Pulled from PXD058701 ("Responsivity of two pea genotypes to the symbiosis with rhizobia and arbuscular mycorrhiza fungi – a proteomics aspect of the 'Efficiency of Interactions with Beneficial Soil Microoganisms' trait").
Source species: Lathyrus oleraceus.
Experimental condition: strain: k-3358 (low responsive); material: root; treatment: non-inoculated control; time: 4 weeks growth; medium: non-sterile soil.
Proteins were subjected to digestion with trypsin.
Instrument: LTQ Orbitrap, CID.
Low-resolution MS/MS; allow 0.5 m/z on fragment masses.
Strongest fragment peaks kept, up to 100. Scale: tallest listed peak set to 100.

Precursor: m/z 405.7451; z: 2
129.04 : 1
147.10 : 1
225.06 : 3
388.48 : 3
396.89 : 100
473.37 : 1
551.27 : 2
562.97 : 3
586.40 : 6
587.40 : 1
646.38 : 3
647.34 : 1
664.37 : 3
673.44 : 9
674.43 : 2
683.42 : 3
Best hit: HSLVNLK (secure)
Mods: none
Formula: C36H63N11O10
Calculated monoisotopic mass: 809.4759 Da
Share of listed intensity explained: 91%
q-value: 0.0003
Protein: Carbonic anhydrase (KIW84_053353, A0A9D5AIP4)
Taxon: Pisum sativum
Observed mass: 809.476 Da
Fragment annotation:
396.89  prec-H2O++
673.44  y6
586.40  y5
664.37  b6
225.06  b2
646.38  b6-H2O
674.43  y6 isotope
551.27  b5
147.10  y1
587.40  y5 isotope